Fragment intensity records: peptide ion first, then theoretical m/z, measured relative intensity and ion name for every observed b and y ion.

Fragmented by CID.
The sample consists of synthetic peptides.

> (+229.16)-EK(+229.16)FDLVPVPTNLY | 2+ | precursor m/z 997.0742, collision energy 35
<peaks>
> (295.165 1.0%) y2
> (409.208 4.0%) y3
> (595.863 19.0%) b6^2
> (607.309 47.0%) y5
> (644.389 11.0%) b7^2
> (693.924 32.0%) b8^2
> (706.377 1.0%) y6
> (716.471 1.0%) b2
> (742.450 2.0%) b9^2
> (792.974 7.0%) b10^2
> (803.430 28.0%) y7
> (849.995 23.0%) b11^2
> (863.539 2.0%) b3
> (902.498 3.0%) y8
> (906.537 72.0%) b12^2
> (978.566 9.0%) b4
> (1015.582 2.0%) y9
> (1091.650 14.0%) b5
> (1190.719 100.0%) b6
> (1287.771 4.0%) b7
> (1386.840 93.0%) b8
</peaks>

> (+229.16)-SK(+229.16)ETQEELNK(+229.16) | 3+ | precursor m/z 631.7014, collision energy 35
<peaks>
> (376.276 66.7%) y1
> (402.255 33.3%) b3^2
> (452.779 16.7%) b4^2
> (490.319 66.7%) y2
> (516.808 100.0%) b5^2
> (581.329 83.3%) b6^2
> (603.403 100.0%) y3
> (610.322 33.3%) y8^2
> (645.851 83.3%) b7^2
> (702.393 50.0%) b8^2
> (732.445 33.3%) y4
> (759.414 50.0%) b9^2
> (788.951 16.7%) y9^2
> (861.488 50.0%) y5
</peaks>

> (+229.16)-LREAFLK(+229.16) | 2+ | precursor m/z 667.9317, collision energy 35
<peaks>
> (343.254 14.0%) b1
> (350.221 1.0%) b4^2
> (376.276 100.0%) y1
> (423.755 5.0%) b5^2
> (480.297 9.0%) b6^2
> (489.360 50.0%) y2
> (496.808 56.0%) y6^2
> (499.355 51.0%) b2
> (628.398 39.0%) b3
> (636.428 64.0%) y3
> (699.435 12.0%) b4
> (707.465 63.0%) y4
> (836.508 75.0%) y5
> (846.503 14.0%) b5
> (959.588 69.0%) b6
> (992.609 15.0%) y6
</peaks>

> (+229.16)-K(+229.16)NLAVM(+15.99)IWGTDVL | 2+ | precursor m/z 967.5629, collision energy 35
<peaks>
> (566.352 15.0%) b6^2
> (587.428 5.0%) b1
> (622.894 18.8%) b7^2
> (690.346 8.8%) y6
> (701.471 11.2%) b2
> (715.933 12.5%) b8^2
> (744.444 21.3%) b9^2
> (794.968 20.0%) b10^2
> (803.430 2.5%) y7
> (814.555 8.8%) b3
> (852.481 71.2%) b11^2
> (885.592 16.2%) b4
> (902.016 100.0%) b12^2
> (950.465 2.5%) y8
> (984.661 22.5%) b5
> (1131.696 10.0%) b6
> (1244.780 16.2%) b7
> (1430.859 3.8%) b8
</peaks>

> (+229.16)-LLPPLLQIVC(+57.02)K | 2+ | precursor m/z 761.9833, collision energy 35
<peaks>
> (307.143 28.0%) y2
> (343.254 42.0%) b1
> (406.212 15.0%) y3
> (437.265 33.0%) y7^2
> (456.338 64.0%) b2
> (485.791 7.0%) y8^2
> (519.296 14.0%) y4
> (534.318 36.0%) y9^2
> (553.391 12.0%) b3
> (590.860 5.0%) y10^2
> (650.444 7.0%) b4
> (763.528 2.0%) b5
> (876.612 24.0%) b6
> (970.575 11.0%) y8
> (1004.671 30.0%) b7
> (1067.628 100.0%) y9
> (1117.755 36.0%) b8
> (1180.712 35.0%) y10
> (1216.823 54.0%) b9
> (1376.854 12.0%) b10
</peaks>

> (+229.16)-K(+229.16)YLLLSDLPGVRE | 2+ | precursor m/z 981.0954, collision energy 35
<peaks>
> (393.211 1.0%) y7^2
> (460.251 2.0%) y4
> (557.304 9.0%) y5
> (587.428 12.0%) b1
> (588.891 2.0%) b6^2
> (646.405 10.0%) b7^2
> (670.388 96.0%) y6
> (702.947 3.0%) b8^2
> (750.491 9.0%) b2
> (751.473 3.0%) b9^2
> (779.984 3.0%) b10^2
> (785.415 3.0%) y7
> (829.518 1.0%) b11^2
> (863.576 15.0%) b3
> (872.447 5.0%) y8
> (907.569 18.0%) b12^2
> (985.531 2.0%) y9
> (1089.744 11.0%) b5
> (1098.615 5.0%) y10
> (1176.776 4.0%) b6
> (1211.699 4.0%) y11
> (1291.803 100.0%) b7
> (1374.763 9.0%) y12
> (1404.887 9.0%) b8
</peaks>

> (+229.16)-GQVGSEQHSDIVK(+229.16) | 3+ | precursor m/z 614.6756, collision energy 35
<peaks>
> (287.192 3.0%) b1
> (376.276 64.0%) y1
> (415.250 11.0%) b2
> (464.277 22.0%) y6^2
> (475.344 73.0%) y2
> (514.319 14.0%) b3
> (526.770 49.0%) b8^2
> (528.306 10.0%) y7^2
> (570.286 74.0%) b9^2
> (571.340 31.0%) b4
> (588.428 62.0%) y3
> (592.827 40.0%) y8^2
> (627.799 100.0%) b10^2
> (636.343 4.0%) y9^2
> (658.372 14.0%) b5
> (664.854 4.0%) y10^2
> (684.341 73.0%) b11^2
> (703.455 54.0%) y4
> (714.388 6.0%) y11^2
> (733.875 20.0%) b12^2
> (778.418 3.0%) y12^2
> (787.415 43.0%) b6
> (790.487 73.0%) y5
> (915.473 56.0%) b7
> (927.546 8.0%) y6
> (1052.532 2.0%) b8
> (1055.605 3.0%) y7
</peaks>

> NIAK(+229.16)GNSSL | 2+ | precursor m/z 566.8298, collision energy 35
<peaks>
> (219.134 6.0%) y2
> (228.134 30.0%) b2
> (299.171 13.0%) b3
> (306.166 7.0%) y3
> (328.718 5.0%) b4^2
> (357.229 2.0%) b5^2
> (414.250 14.0%) b6^2
> (417.748 4.0%) y6^2
> (420.209 7.0%) y4
> (453.266 99.0%) y7^2
> (457.766 63.0%) b7^2
> (477.230 28.0%) y5
> (501.283 48.0%) b8^2
> (509.808 37.0%) y8^2
> (656.429 74.0%) b4
> (713.451 13.0%) b5
> (827.494 24.0%) b6
> (834.488 51.0%) y6
> (905.525 100.0%) y7
> (914.526 10.0%) b7
</peaks>

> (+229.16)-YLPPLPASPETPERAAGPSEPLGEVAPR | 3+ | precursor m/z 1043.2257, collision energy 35
<peaks>
> (343.209 1.2%) y3
> (393.234 17.1%) b1
> (442.277 2.4%) y4
> (506.318 26.8%) b2
> (576.306 2.4%) y11^2
> (603.370 2.4%) b3
> (604.817 2.4%) y12^2
> (628.341 2.4%) y6
> (675.854 2.4%) y14^2
> (700.423 2.4%) b4
> (753.905 8.5%) y15^2
> (813.507 6.1%) b5
> (818.426 1.2%) y16^2
> (838.478 14.6%) y8
> (866.952 4.9%) y17^2
> (889.488 2.4%) b14^2
> (910.560 4.9%) b6
> (917.476 21.9%) y18^2
> (925.006 1.2%) b15^2
> (960.525 6.1%) b16^2
> (967.521 3.7%) y9
> (981.597 3.7%) b7
> (981.998 1.2%) y19^2
> (989.036 23.2%) b17^2
> (1030.524 3.7%) y20^2
> (1054.553 2.4%) y10
> (1068.629 3.7%) b8
> (1074.040 3.7%) y21^2
> (1081.078 1.2%) b19^2
> (1109.559 1.2%) y22^2
> (1145.599 14.6%) b20^2
> (1151.605 3.7%) y11
> (1158.085 24.4%) y23^2
> (1165.682 1.2%) b9
> (1208.627 2.4%) y12
> (1214.627 6.1%) y24^2
> (1250.668 2.4%) b22^2
> (1263.153 21.9%) y25^2
> (1279.664 3.7%) y13
> (1294.724 9.8%) b10
> (1311.680 100.0%) y26^2
> (1343.700 8.5%) b24^2
> (1350.701 3.7%) y14
> (1368.222 36.6%) y27^2
> (1393.234 2.4%) b25^2
> (1395.772 2.4%) b11
> (1428.753 3.7%) b26^2
> (1477.279 7.3%) b27^2
> (1506.802 2.4%) y15
> (1621.867 2.4%) b13
</peaks>

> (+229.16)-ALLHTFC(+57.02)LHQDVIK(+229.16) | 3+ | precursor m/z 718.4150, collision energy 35
<peaks>
> (301.207 8.0%) b1
> (332.721 3.0%) b4^2
> (376.276 74.0%) y1
> (383.245 16.0%) b5^2
> (414.291 18.0%) b2
> (416.260 2.0%) y5^2
> (456.779 10.0%) b6^2
> (484.790 30.0%) y6^2
> (489.360 72.0%) y2
> (527.375 25.0%) b3
> (536.794 56.0%) b7^2
> (541.332 7.0%) y7^2
> (588.428 63.0%) y3
> (593.336 75.0%) b8^2
> (621.347 19.0%) y8^2
> (661.866 45.0%) b9^2
> (664.434 26.0%) b4
> (694.882 30.0%) y9^2
> (703.455 100.0%) y4
> (725.895 11.0%) b10^2
> (745.405 11.0%) y10^2
> (765.482 23.0%) b5
> (783.408 68.0%) b11^2
> (813.935 25.0%) y11^2
> (831.514 73.0%) y5
> (832.943 66.0%) b12^2
> (870.477 13.0%) y12^2
> (889.485 42.0%) b13^2
> (912.550 14.0%) b6
> (927.019 12.0%) y13^2
> (968.573 33.0%) y6
> (1072.581 15.0%) b7
> (1081.657 8.0%) y7
> (1185.665 30.0%) b8
> (1241.687 4.0%) y8
> (1322.724 3.0%) b9
> (1388.756 2.0%) y9
> (1489.803 1.0%) y10
</peaks>

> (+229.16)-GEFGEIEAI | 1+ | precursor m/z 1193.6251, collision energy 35
<peaks>
> (416.234 8.0%) b2
> (563.303 7.0%) b3
> (620.324 9.0%) b4
> (749.367 65.0%) b5
> (862.451 47.0%) b6
> (907.441 1.0%) y8
> (991.493 100.0%) b7
> (1062.531 76.0%) b8
</peaks>

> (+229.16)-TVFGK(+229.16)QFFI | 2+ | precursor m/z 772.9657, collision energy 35
<peaks>
> (331.218 13.0%) b1
> (430.286 22.0%) b2
> (456.281 4.0%) y5^2
> (484.792 1.0%) y6^2
> (496.321 15.0%) b5^2
> (554.297 7.0%) y4
> (558.326 1.0%) y7^2
> (560.350 42.0%) b6^2
> (577.355 17.0%) b3
> (607.860 9.0%) y8^2
> (633.884 66.0%) b7^2
> (634.376 32.0%) b4
> (707.418 100.0%) b8^2
> (911.555 5.0%) y5
> (968.577 24.0%) y6
> (991.634 4.0%) b5
> (1115.645 29.0%) y7
> (1119.693 2.0%) b6
> (1214.714 16.0%) y8
</peaks>

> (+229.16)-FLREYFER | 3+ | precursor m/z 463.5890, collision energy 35
<peaks>
> (175.119 20.0%) y1
> (226.119 2.0%) y3^2
> (304.162 5.0%) y2
> (307.650 1.0%) y4^2
> (323.716 16.0%) b3^2
> (377.239 11.0%) b1
> (388.237 11.0%) b4^2
> (450.222 5.0%) y6^2
> (451.230 19.0%) y3
> (469.768 4.0%) b5^2
> (490.323 11.0%) b2
> (506.764 2.0%) y7^2
> (543.303 25.0%) b6^2
> (607.824 100.0%) b7^2
> (614.293 15.0%) y4
> (743.336 11.0%) y5
</peaks>

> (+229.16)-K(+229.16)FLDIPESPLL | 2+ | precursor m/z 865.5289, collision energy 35
<peaks>
> (342.239 9.0%) y3
> (429.271 5.0%) y4
> (538.349 14.0%) b5^2
> (586.876 4.0%) b6^2
> (587.428 6.0%) b1
> (651.397 24.0%) b7^2
> (655.366 30.0%) y6
> (694.913 40.0%) b8^2
> (734.497 27.0%) b2
> (743.440 30.0%) b9^2
> (768.450 28.0%) y7
> (799.982 100.0%) b10^2
> (847.581 17.0%) b3
> (962.608 63.0%) b4
> (1075.692 57.0%) b5
> (1301.787 7.0%) b7
> (1388.819 15.0%) b8
</peaks>